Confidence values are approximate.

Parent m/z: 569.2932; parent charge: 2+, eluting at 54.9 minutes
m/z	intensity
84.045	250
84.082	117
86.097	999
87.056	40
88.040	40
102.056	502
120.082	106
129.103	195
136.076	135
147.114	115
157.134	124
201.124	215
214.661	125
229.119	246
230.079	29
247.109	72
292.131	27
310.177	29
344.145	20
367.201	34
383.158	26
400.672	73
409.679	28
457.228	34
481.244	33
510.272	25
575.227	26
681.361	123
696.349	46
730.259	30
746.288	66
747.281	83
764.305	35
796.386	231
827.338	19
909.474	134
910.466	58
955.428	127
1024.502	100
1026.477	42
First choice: LDIDISNGYK [confident]
Mods: none
Monoisotopic mass: 1136.5714 Da
Intensity explained: 60%
Backbone bonds with an ion: 8 of 9
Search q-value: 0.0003
From protein: Kelch protein K13 (PF3D7_1343700, Q8IDQ2)
Residues: 280-289
Protein's organism: Plasmodium falciparum
Explained peaks:
ion	m/z
immonium L/I	86.097
b2	229.119
y7	796.386
a2	201.124
y1-18	129.103
immonium Y	136.076
y8	909.474
y6	681.361
immonium K-17	84.082
y1	147.114
y9	1024.502
immonium D	88.040
immonium N	87.056
y3	367.201
b4	457.228
y4	481.244
y2	310.177
int DID	344.145

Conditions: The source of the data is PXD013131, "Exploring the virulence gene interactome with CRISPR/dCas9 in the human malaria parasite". Sampled organism(s): Plasmodium falciparum 3D7. Experimental condition: strain: 3D7. Digestion: trypsin. Instrument = Q Exactive HF-X; fragmentation = HCD.